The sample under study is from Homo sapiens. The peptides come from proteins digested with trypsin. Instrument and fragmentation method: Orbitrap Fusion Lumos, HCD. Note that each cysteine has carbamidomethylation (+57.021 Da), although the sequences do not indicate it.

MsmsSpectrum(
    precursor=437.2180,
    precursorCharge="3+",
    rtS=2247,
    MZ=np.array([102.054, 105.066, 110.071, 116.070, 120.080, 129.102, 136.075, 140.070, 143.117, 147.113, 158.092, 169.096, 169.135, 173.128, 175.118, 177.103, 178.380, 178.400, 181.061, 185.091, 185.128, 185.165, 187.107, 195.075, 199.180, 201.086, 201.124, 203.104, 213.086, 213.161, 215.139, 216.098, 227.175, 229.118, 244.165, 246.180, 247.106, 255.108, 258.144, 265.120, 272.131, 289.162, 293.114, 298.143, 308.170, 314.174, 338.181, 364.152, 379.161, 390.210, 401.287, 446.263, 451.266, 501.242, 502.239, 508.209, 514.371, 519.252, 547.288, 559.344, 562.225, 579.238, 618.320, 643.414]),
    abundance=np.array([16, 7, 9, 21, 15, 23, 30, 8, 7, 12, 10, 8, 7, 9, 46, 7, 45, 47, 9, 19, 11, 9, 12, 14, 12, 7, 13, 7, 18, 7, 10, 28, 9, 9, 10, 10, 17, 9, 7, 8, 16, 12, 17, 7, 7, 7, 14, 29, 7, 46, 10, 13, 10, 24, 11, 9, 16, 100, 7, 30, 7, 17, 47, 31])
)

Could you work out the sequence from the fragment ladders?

The precursor at m/z 437.2180 with charge 3+ has a neutral mass of 1308.632 Da.

y series, C-terminal residue first, counted from water plus a proton (19.018):
y1 175.118: +156.100 = R
y2 289.162: +114.044 = N
y3 390.210: +101.048 = T
y4 519.252: +129.042 = E
y5 618.320: +99.068 = V
Subtract the last y ion from the whole peptide (MH+): 691.32 = residues left unassigned

b ladder from the N-terminus, baseline proton = 1.007:
b2 216.098: +215.091 = a gap that may be N + T, or Q + S (this step gives no order)
b3 379.161: +163.063 = Y
b4 508.209: +129.048 = E
b5 579.238: +71.029 = A

Given the precursor mass, the b ion at 579.238 and the y ion at 618.320 break bonds that are 113.09 apart: L/I

Putting the steps together: <gap 215.091>YEALVETNR. This is not a full sequence. Any L could be I.

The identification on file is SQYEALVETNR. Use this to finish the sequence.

Gap 215.091 -> SQ (215.091)
Whole peptide: calculated 1308.631 Da, measured 1308.632.

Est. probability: 0.99
Explained peaks: 102.054 [imm(E)], 136.075 [imm(Y)], 158.092 [y1-17], 175.118 [y1], 216.098 [b2], 272.131 [y2-17], 289.162 [y2], 314.174 [internal EAL], 364.152 [internal YEA], 379.161 [b3], 390.210 [y3], 501.242 [y4-18], 508.209 [b4], 519.252 [y4], 579.238 [b5], 618.320 [y5]